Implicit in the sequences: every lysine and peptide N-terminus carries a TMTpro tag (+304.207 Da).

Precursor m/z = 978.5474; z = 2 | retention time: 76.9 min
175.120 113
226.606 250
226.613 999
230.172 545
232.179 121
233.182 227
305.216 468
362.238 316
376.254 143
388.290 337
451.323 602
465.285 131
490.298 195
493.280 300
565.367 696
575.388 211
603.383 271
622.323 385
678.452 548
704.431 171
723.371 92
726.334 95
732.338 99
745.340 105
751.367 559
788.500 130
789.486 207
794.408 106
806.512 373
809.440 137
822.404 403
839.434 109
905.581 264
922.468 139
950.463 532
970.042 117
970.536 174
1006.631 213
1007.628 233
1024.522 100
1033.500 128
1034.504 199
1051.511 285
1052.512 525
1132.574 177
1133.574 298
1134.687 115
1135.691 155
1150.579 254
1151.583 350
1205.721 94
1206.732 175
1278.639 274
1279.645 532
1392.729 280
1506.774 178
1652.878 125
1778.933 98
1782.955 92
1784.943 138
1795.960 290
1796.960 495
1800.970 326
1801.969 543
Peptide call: GMEEAQTVQLNK - 99%
Formula: C71[13C]14H144N18[15N]4O27S; Calculated mass: 1955.0643 Da; Error: +8.1 ppm; Share of listed intensity explained: 49%; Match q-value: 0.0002; From protein: Vacuolar protein sorting-associated protein 37B (Vps37b, Q8R0J7); Protein positions: 34-45; Organism: Mus musculus; Measured neutral mass: 1955.080 Da
Labelled peaks:
175.120 113 unassigned
226.606 250 unassigned
226.613 999 unassigned
230.172 545 unassigned
232.179 121 unassigned
233.182 227 unassigned
305.216 468 cleaved tag
362.238 316 b1+
376.254 143 unassigned
388.290 337 unassigned
451.323 602 y1+
465.285 131 a2+
490.298 195 unassigned
493.280 300 b2+
565.367 696 y2+
575.388 211 unassigned
603.383 271 unassigned
622.323 385 b3+
678.452 548 y3+
704.431 171 unassigned
723.371 92 a4+
726.334 95 unassigned
732.338 99 unassigned
745.340 105 unassigned
751.367 559 b4+
788.500 130 y4-H2O+
789.486 207 y4-NH3+
794.408 106 a5+
806.512 373 y4+
809.440 137 unassigned
822.404 403 b5+
839.434 109 unassigned
905.581 264 y5+
922.468 139 a6+
950.463 532 b6+
970.042 117 unassigned
970.536 174 unassigned
1006.631 213 y6+
1007.628 233 y6+ iso1
1024.522 100 unassigned
1033.500 128 b7-H2O+
1034.504 199 unassigned
1051.511 285 b7+
1052.512 525 unassigned
1132.574 177 b8-H2O+
1133.574 298 unassigned
1134.687 115 y7+
1135.691 155 y7+ iso1
1150.579 254 b8+
1151.583 350 b8+ iso1
1205.721 94 y8+
1206.732 175 unassigned
1278.639 274 b9+
1279.645 532 unassigned
1392.729 280 unassigned
1506.774 178 unassigned
1652.878 125 unassigned
1778.933 98 unassigned
1782.955 92 unassigned
1784.943 138 unassigned
1795.960 290 unassigned
1796.960 495 unassigned
1800.970 326 unassigned
1801.969 543 unassigned

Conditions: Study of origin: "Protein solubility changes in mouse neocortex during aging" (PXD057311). Organism(s): Mus musculus. Conditions of this sample: run type: fraction series; material: neocortex; fraction: basic pH fraction 64. Enzymatic digestion was performed using trypsin. Mass spectrometer: Orbitrap Exploris 480. Fragmentation method: HCD.